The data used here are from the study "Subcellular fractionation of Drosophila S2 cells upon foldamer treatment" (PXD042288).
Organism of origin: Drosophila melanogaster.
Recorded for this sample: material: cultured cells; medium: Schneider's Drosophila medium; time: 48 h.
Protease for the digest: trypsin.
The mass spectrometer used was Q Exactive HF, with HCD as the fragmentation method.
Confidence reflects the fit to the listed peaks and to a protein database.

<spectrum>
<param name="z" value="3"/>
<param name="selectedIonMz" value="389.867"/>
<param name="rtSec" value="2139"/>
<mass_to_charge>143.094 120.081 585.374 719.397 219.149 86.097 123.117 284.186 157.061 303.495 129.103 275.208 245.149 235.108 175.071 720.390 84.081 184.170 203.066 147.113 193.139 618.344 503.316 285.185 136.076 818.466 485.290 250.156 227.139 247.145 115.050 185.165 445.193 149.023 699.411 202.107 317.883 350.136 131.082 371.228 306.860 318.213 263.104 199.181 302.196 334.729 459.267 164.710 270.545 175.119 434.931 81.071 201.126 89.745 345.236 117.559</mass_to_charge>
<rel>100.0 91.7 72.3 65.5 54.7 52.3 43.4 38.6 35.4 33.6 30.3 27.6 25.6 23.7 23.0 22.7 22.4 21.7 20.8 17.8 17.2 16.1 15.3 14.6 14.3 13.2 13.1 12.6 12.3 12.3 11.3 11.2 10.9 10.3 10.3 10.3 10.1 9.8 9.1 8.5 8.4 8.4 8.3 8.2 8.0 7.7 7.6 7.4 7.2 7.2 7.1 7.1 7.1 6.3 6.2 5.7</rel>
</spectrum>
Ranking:
* SDFVTDLDKK (prob. 0.99)
Explained intensity: 35%; Cleavages seen: 7 of 9; Protein: Coatomer subunit epsilon (epsilonCOP, Q9Y0Y5); Species: Drosophila melanogaster; Neutral mass: 1166.579 Da
Identified fragments: 84.081 [imm. K-NH3], 86.097 [imm. L/I], 120.081 [imm. F], 129.103 [y1-H2O], 147.113 [y1], 175.071 [a2], 203.066 [b2], 275.208 [y2], 350.136 [b3], 445.193 [TDLD internal], 503.316 [y4], 618.344 [y5], 719.397 [y6], 818.466 [y7]